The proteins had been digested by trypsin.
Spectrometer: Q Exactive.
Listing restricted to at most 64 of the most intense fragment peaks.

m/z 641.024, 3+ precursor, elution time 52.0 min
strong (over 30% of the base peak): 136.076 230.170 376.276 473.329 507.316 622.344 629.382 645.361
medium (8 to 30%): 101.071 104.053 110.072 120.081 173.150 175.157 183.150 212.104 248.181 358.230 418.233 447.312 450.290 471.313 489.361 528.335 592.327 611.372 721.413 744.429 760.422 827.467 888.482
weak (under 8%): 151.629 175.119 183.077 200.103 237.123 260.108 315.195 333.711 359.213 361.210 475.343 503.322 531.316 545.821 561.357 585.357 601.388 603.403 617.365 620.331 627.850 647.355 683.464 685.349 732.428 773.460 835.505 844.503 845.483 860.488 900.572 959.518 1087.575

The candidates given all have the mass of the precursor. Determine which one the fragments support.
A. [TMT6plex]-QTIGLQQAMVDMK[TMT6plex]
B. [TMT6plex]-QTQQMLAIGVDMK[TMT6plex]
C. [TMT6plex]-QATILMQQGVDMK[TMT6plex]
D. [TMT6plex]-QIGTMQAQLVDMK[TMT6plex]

D

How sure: very high, 99%
Ions assigned: imm Q 101.071, imm M 104.053, int QA 200.103, whole tag 230.170, int MQ 260.108, b1 358.230, y4^2 361.210, y1 376.276, b2 471.313, y2 507.316, b3 528.335, a4 601.388, b4-H2O 611.372, y3 622.344, b4 629.382, y4 721.413, a5 732.428, b5 760.422, a6 860.488, b6 888.482, b7 959.518, b8 1087.575